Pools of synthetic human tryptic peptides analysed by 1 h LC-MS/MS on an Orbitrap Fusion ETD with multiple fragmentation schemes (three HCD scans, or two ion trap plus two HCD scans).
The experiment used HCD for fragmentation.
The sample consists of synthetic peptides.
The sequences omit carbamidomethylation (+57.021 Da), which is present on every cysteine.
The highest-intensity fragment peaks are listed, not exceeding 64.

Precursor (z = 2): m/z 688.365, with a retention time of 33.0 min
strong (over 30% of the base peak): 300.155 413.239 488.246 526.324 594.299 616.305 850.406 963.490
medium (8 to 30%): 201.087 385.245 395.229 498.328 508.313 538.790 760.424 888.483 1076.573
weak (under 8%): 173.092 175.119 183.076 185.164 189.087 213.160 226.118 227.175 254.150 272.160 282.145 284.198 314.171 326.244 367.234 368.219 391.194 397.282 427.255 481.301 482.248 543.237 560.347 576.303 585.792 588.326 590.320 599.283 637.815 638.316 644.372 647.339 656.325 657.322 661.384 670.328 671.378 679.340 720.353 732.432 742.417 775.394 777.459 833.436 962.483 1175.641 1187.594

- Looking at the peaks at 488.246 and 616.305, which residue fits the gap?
  Difference 128.059, in line with glutamine (Q) (residue mass 128.059).

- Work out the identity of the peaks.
  850.406 is y7, 963.490 is y8, 488.246 is y4, 300.155 is b3, 413.239 is b4, 616.305 is y5, 526.324 is b5, 1076.573 is y9, 201.087 is b2, 395.229 is b4-H2O, 508.313 is b5-H2O, 760.424 is b7, 888.483 is b8, 538.790 is y9++, 385.245 is a4, 498.328 is a5, 282.145 is b3-H2O, 588.326 is y10++, 671.378 is b6-H2O, 482.248 is y8++, 397.282 is internal AVIL, 742.417 is b7-H2O, 213.160 is internal VI, 1175.641 is y10, 227.175 is internal IL, 175.119 is y1, 284.198 is internal AVI, 226.118 is internal QP, 326.244 is internal VIL, 183.076 is b2-H2O, 732.432 is a7, 391.194 is y3, 173.092 is a2, 272.160 is a3, 599.283 is y5-NH3, 185.164 is internal VI-CO

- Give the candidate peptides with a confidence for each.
  EAVILYAQPSER (99%)